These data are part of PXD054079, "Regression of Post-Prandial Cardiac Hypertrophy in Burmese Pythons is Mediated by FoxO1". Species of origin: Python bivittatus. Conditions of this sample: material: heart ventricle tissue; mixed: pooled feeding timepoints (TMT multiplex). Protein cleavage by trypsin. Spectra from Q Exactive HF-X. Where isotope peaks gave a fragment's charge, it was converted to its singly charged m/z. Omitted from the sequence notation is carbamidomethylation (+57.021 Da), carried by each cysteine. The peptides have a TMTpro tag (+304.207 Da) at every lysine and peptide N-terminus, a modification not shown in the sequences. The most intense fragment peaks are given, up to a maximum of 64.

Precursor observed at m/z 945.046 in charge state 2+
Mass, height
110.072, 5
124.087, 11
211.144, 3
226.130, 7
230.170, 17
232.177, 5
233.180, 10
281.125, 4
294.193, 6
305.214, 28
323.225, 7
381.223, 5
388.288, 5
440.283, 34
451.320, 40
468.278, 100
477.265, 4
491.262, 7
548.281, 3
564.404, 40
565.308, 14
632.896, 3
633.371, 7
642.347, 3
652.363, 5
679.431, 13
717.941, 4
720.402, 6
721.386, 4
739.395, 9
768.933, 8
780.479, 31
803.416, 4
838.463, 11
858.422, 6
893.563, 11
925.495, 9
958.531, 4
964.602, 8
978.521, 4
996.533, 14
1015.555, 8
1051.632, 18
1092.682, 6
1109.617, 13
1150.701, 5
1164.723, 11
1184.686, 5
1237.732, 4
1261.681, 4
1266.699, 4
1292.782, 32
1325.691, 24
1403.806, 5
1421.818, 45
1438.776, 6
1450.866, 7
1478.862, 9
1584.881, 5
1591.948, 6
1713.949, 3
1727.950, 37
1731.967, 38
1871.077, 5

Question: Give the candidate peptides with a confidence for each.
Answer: YPSSVSAITDIK (secure, 99%)

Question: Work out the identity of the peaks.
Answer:
whole tag 305.214
a1 440.283
y1 451.320
b1 468.278
y2 564.404
b3 652.363
y3 679.431
b4-H2O 721.386
b4 739.395
y4 780.479
b5 838.463
y5 893.563
b6 925.495
y6 964.602
b7-H2O 978.521
b7 996.533
y7 1051.632
b8 1109.617
y8 1150.701
y9 1237.732
b10 1325.691
y11-H2O 1403.806
y11 1421.818
b11 1438.776

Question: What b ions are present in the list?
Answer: b1, b3, b4, b5, b6, b7, b8, b10 and b11.

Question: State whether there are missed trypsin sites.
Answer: It has none.

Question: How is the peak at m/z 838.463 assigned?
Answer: The ion b5 accounts for m/z 838.463: the first 5 residues (YPSSV), charge 1+.

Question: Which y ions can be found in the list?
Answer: y1, y2, y3, y4, y5, y6, y7, y8, y9 and y11.